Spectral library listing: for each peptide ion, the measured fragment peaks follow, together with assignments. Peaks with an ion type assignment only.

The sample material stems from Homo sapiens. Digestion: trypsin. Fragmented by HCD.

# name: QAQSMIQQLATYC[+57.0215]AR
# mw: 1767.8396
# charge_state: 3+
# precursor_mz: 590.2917
#m/z	интенсивность	отнесение
101.072	353	a1
136.077	115	immonium Y
175.120	86	y1
200.104	60	b2
242.151	121	int(IQ)
257.126	125	int(QQ)
311.135	89	b3-NH3
328.164	77	b3
389.164	57	y3-NH3
398.167	81	b4-NH3
406.189	129	y3
528.226	186	b5-H2O
529.213	93	b5-NH3
546.237	234	b5
569.252	267	y4
641.309	112	b6-H2O
642.301	99	b6-NH3
659.322	185	b6
670.301	656	y5
723.325	92	y6-H2O
741.339	999	y6
770.359	63	b7-NH3
787.379	82	b7
854.424	322	y7
897.432	70	b8-H2O
898.417	65	b8-NH3
915.437	106	b8
965.457	62	y8-NH3
982.485	184	y8
Probability correct: 0.99